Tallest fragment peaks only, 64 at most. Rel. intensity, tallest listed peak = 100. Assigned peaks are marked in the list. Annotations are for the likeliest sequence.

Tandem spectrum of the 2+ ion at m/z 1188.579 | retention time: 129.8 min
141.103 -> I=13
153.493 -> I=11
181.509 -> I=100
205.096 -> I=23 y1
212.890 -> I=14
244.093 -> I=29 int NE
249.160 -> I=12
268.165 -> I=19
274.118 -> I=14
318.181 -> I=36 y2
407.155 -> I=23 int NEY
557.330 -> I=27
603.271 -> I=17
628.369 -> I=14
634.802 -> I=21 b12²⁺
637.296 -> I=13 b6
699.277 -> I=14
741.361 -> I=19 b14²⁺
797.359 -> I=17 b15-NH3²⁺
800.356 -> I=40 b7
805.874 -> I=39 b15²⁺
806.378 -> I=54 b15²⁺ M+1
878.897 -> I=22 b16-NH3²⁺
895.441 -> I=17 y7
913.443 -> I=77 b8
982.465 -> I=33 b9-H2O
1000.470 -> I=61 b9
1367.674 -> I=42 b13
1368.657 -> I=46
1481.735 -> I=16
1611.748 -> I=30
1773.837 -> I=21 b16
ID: SPDSLHYISPNGVNEYLTALW
ID confidence: 0.99
Modified residues: none | Monoisotopic mass: 2375.1434 Da | Bond coverage: 11 of 20 | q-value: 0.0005 | Neutral mass: 2375.143 Da | Peptide ends: one end was not made by the enzyme | Order taken from the database: S1-H6, P10-G12, L17-A19

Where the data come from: The sample analysed here came from Homo sapiens. Sample conditions: strain: HEK293T; material: cells; genotype: overexpression of FLAG-tagged LARS; extract: anti-FLAG affinity purification, in-gel digest of LARS band. Protease for the digest: trypsin. Measured on Orbitrap Eclipse.